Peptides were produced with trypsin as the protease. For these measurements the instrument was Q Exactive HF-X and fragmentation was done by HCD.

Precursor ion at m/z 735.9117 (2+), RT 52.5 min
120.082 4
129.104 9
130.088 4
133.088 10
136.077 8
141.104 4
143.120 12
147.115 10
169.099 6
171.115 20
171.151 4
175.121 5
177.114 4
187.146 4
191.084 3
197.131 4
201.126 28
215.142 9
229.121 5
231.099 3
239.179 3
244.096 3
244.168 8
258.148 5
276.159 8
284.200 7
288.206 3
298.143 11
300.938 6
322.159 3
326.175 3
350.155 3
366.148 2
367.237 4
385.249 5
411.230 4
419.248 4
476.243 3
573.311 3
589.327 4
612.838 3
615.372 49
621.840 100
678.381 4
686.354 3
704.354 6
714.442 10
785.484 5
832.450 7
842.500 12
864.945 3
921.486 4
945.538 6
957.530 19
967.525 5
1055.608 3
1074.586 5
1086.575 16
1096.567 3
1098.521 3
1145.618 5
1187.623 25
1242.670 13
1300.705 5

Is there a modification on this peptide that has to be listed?
No.

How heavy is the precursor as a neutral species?
First m/z − 1.00728, then × 2: 1469.809 Da.

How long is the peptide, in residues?
13 residues in total.

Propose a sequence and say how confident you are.
AVITEDQVPVMLR
Estimated probability: 99%

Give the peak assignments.
175.121 y1 | 288.206 y2 | 419.248 y3 | 615.372 y5 | 714.442 y6 | 842.500 y7 | 957.530 y8 | 1086.575 y9 | 1187.623 y10 | 1300.705 y11 | 171.115 b2 | 284.200 b3 | 385.249 b4 | 367.237 b4-H2O | 143.120 a2
Probably co-isolated: DIPAELKDLAEEK, charge 2, m/z 735.90; its peaks: 147.115 y1 | 229.121 b2 | 276.159 y2 | 326.175 b3 | 476.243 y4 | 589.327 y5 | 704.354 y6 | 832.450 y7 | 945.538 y8 | 1074.586 y9 | 1145.618 y10 | 1242.670 y11